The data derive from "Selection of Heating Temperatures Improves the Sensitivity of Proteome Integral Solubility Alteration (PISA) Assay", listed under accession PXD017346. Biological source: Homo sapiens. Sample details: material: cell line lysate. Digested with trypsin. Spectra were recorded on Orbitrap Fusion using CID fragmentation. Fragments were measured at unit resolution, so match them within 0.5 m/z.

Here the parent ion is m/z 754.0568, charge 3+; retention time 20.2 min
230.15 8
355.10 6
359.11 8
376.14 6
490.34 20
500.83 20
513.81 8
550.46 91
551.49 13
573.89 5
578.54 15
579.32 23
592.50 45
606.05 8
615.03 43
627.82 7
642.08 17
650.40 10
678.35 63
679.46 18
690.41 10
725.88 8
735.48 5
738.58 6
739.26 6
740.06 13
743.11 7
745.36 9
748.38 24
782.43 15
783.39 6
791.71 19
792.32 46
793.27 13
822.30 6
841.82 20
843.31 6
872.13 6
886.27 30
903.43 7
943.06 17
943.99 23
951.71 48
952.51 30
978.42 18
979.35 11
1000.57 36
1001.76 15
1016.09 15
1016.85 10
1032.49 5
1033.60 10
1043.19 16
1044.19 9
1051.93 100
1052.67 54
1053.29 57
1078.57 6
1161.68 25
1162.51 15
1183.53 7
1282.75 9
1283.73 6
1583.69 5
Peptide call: (tmt)-EGYVPQEEVPVYENK(tmt) plus a sodium ion in place of a proton (+21.982 Da), site not determined 90%
From protein: Partner of Y14 and mago (PYM1, Q9BRP8) | Residues: 34-48 | Precursor neutral mass: 2259.149 Da
Matched peaks:
- 376.14: y1
- 490.34: y2
- 782.43: y4
- 978.42: y6
- 615.03: y8 2+
- 792.32: y11 2+
- 841.82: y12 2+
- 951.71: y14 2+
- 579.32: b3
- 678.35: b4
- 903.43: b6
- 1032.49: b7
- 1183.53: b8
- 592.50: b8 2+
- 1282.75: b9
- 642.08: b9 2+
- 690.41: b10 2+
- 740.06: b11 2+
- 886.27: b13 2+
- 606.05: y8-H2O 2+
- 650.40: a4
- 748.38: precursor-H2O 3+
- 783.39: y4 isotope
- 979.35: y6 isotope
- 1283.73: b9 isotope